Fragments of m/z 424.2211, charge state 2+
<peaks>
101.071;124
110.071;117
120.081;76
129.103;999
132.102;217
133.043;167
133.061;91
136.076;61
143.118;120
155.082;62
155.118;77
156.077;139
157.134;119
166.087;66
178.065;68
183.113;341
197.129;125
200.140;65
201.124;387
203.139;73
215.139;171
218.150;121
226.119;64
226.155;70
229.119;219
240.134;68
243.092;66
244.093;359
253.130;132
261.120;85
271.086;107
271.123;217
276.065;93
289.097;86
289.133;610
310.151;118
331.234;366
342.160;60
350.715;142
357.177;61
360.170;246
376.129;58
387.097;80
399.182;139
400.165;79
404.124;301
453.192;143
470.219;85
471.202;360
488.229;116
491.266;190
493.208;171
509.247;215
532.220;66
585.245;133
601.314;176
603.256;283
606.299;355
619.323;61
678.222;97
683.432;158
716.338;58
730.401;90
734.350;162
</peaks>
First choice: LDQC[Carbamidomethyl]KAL
Estimated probability: 99%
Not ruled out: none close
Precursor error: +0.8 ppm; Intensity explained: 20%; Bond coverage: 6 of 6; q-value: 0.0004; Taxon: Caenorhabditis elegans; Observed mass: 846.428 Da; Residues the ladder does not order: none
Fragment matches:
mz,ion
132.102,y1 +L
203.139,y2 +A
331.234,y3 +K
491.266,y4 +C[Carbamidomethyl]
619.323,y5 +Q
734.350,y6 +D
229.119,b2 +LD
357.177,b3 +Q
716.338,b6 +C[Carbamidomethyl]KA
201.124,a2
101.071,Imm-Q
133.043,Imm-C(cam)

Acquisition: The sample analysed here came from Caenorhabditis elegans. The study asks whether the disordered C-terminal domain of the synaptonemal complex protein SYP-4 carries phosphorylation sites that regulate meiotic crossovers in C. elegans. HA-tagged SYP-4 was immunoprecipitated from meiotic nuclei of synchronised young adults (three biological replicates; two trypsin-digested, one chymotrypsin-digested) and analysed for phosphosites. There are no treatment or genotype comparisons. Recorded for this sample: strain: syp-4::ha(ie29); gfp::cosa-1(meIs8); genotype: HA-tagged SYP-4, GFP-tagged COSA-1; material: meiotic nuclei from germline; time: young adult (48 hours after L1); medium: peptone-enriched nematode growth medium with E. coli OP50; treatment: bait: anti-HA antibody (SYP-4::HA); extract: anti-HA immunoprecipitation, in-gel digestion. The enzyme used for digestion was chymotrypsin.